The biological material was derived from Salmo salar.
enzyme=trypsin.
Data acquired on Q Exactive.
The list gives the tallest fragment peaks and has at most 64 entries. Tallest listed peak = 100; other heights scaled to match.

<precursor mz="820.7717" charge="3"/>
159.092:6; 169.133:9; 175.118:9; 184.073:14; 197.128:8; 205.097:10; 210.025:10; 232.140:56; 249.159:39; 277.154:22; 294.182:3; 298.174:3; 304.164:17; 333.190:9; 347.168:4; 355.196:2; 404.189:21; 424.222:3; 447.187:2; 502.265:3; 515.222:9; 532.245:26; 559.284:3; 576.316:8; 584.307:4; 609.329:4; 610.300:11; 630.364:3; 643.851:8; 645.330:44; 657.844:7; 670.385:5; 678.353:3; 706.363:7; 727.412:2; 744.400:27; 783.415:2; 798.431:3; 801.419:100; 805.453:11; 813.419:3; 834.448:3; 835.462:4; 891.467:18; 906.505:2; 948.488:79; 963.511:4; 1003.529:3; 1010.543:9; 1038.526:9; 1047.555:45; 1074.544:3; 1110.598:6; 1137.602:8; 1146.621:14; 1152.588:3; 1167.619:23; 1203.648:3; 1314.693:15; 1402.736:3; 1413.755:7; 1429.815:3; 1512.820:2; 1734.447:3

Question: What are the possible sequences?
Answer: YLFGKPVTGFGFVVFGVIQGDGR
Confidence: 0.99
Alternatives: -

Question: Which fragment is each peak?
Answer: 175.118 = y1, 232.140 = y2, 347.168 = y3, 404.189 = y4, 532.245 = y5, 645.330 = y6, 744.400 = y7, 801.419 = y8, 948.488 = y9, 1047.555 = y10, 1146.621 = y11, 277.154 = b2, 424.222 = b3, 805.453 = b7, 906.505 = b8, 1110.598 = b10, 1167.619 = b11, 584.307 = b11^2, 1314.693 = b12, 657.844 = b12^2, 1413.755 = b13, 1512.820 = b14, 515.222 = y5-NH3, 783.415 = y8-H2O, 1010.543 = y20-NH3^2, 249.159 = a2, 169.133 = int(PV-CO), 197.128 = int(PV), 205.097 = int(FG), 298.174 = int(PVT), 304.164 = int(GFV), 333.190 = int(FGK), 355.196 = int(PVTG), 502.265 = int(PVTGF), 559.284 = int(PVTGFG)

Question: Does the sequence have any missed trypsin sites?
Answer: Missed cleavages: none.

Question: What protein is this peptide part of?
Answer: Complement C3 isoform X1 (LOC106564830, A0A1S3L7F1), residues 258 to 280.

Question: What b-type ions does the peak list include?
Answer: b2, b3, b7, b8, b10, b11, b12, b13 and b14.

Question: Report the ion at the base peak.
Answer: What appears at m/z 801.419 is y8, namely the last 8 residues (GVIQGDGR), charge 1+.